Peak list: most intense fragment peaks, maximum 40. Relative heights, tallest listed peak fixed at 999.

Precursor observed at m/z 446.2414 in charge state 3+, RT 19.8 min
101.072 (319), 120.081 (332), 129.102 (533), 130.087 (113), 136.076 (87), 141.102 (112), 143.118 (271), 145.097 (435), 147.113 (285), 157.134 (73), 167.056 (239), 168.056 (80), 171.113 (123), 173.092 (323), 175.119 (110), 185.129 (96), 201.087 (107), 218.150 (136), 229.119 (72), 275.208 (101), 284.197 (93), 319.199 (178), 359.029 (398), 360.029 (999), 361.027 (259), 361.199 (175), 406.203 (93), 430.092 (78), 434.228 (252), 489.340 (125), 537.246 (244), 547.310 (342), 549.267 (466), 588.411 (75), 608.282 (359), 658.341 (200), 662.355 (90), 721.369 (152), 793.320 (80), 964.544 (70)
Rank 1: KYAADLQLDTAK
Confidence: 99%
Modifications: none; Elemental formula: C59H97N15O20; Calculated monoisotopic mass: 1335.7034 Da; Precursor mass error: -0.8 ppm; Explained intensity: 35%; Bond coverage: 7 of 11; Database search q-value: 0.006; Protein: Lipoprotein (MXAN_4966, Q1D2K1); Residues whose order the peaks leave open: K1-D5
Fragment annotation: {"imm(Q)": 101.072, "y1-18": 129.102, "y1-17": 130.087, "imm(Y)": 136.076, "y1": 147.113, "y2": 218.150, "y3": 319.199, "y4": 434.228, "y5": 547.310, "b5": 549.267, "y6-17": 658.341, "b6": 662.355}

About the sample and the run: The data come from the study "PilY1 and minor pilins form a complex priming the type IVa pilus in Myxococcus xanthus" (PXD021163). Origin (species): Myxococcus xanthus DK 1622. Experimental condition: strain: DK1622 derivative. The protease used was trypsin. Which instrument? Q Exactive.